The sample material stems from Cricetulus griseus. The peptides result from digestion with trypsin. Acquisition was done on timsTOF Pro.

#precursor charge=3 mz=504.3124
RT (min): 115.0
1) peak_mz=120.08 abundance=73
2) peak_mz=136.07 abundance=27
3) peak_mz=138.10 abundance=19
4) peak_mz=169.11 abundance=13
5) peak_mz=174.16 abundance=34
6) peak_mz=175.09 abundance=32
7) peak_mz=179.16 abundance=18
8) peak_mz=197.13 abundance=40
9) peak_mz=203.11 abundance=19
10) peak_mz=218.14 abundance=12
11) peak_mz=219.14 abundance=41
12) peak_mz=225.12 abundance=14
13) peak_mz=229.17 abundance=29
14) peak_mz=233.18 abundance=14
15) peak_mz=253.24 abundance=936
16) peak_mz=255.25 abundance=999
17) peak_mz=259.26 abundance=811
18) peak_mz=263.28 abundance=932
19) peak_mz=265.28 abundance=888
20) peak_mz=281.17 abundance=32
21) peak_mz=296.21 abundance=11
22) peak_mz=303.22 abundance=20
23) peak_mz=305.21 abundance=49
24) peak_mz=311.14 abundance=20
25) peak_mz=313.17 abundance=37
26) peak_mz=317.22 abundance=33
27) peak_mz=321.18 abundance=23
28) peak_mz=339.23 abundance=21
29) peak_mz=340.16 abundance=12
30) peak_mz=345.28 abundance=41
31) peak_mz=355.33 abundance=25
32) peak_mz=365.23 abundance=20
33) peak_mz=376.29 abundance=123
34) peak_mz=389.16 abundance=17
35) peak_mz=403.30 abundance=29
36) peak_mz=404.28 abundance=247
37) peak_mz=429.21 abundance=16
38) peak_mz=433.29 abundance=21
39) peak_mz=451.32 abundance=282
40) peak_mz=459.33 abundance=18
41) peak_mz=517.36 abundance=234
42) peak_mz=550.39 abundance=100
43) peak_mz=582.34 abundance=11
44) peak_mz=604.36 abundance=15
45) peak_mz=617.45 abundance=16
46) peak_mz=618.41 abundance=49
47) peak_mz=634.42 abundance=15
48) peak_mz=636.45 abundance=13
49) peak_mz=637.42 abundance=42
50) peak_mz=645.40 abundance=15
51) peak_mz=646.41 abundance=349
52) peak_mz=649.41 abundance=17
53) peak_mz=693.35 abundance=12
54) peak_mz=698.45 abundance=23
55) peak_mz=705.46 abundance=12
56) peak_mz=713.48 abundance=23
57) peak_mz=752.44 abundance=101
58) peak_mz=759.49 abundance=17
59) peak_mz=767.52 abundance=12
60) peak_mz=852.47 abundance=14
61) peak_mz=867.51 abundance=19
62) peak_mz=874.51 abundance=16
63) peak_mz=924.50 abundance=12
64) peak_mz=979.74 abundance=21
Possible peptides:
  (tmtpro)-VLELDSVK(tmtpro) [almost certain]
Modified residues: a TMTpro tag on the N-terminus and a TMTpro tag on K8
Calculated mass: 1509.9263 Da
Mass error: -7.3 ppm
Cleavages seen: 7 of 7
Taxon: Cricetulus griseus
Order taken from the database: none
Assignments:
| m/z | ion |
|---|---|
| 451.32 | y1 +K(tmtpro) |
| 550.39 | y2 +V |
| 637.42 | y3 +S |
| 752.44 | y4 +D |
| 404.28 | b1 +(tmtpro)-V |
| 517.36 | b2 +L |
| 646.41 | b3 +E |
| 759.49 | b4 +L |
| 874.51 | b5 +D |
| 376.29 | a1 |
| 618.41 | a3 |
| 305.21 | intact tag |